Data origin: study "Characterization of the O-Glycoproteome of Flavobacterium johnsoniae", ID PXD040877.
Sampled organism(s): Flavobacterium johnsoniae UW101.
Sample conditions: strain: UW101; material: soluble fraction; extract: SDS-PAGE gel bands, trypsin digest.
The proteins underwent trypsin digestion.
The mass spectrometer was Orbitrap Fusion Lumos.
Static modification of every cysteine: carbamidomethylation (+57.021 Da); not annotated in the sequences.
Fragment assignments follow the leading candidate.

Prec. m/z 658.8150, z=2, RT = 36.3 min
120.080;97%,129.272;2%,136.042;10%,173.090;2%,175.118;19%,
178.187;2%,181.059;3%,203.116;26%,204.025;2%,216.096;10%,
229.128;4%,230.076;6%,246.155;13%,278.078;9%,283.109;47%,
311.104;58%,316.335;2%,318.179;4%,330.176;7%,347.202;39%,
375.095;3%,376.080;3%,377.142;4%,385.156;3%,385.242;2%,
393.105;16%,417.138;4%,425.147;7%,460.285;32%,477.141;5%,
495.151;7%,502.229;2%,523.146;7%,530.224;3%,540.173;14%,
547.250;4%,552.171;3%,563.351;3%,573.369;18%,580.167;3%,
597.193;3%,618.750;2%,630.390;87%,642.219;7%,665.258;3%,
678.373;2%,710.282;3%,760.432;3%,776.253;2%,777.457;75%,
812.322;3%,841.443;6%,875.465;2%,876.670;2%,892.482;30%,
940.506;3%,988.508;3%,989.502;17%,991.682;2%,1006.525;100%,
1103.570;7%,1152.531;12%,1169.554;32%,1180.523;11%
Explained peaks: y9 at 1006.525, immonium F at 120.080, y6 at 630.390, y7 at 777.457, b2 at 311.104, a2 at 283.109, y3 at 347.202, y4 at 460.285, y10 at 1169.554, y8 at 892.482, y1 at 175.118, y5 at 573.369, y9-17 at 989.502, int(M(diox)ND) at 393.105, b4 at 540.173, y2 at 246.155, y10-17 at 1152.531, int(M(diox)N) at 278.078, b3 at 425.147, b4-17 at 523.146, y3-17 at 330.176, int(ND) at 230.076, y2-17 at 229.128, int(NDF) at 377.142, int(FGL) at 318.179, y9-18 at 988.508, y7-17 at 760.432, y8-17 at 875.465, int(TA) at 173.090, int(GLIT) at 385.242
Best hit: FM(diox)NDFGLITAR
Posterior probability: 90%
Competing matches: none in contention
PTMs: dioxidation on M2
Molecular formula: C58H89N15O18S
Cleavages seen: 10 of 10
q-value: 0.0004
Source protein: Aconitase (Fjoh_1951, A5FII7)
Protein positions: 492-502
Observed mass: 1315.615 Da
Order not fixed by the main ion series: none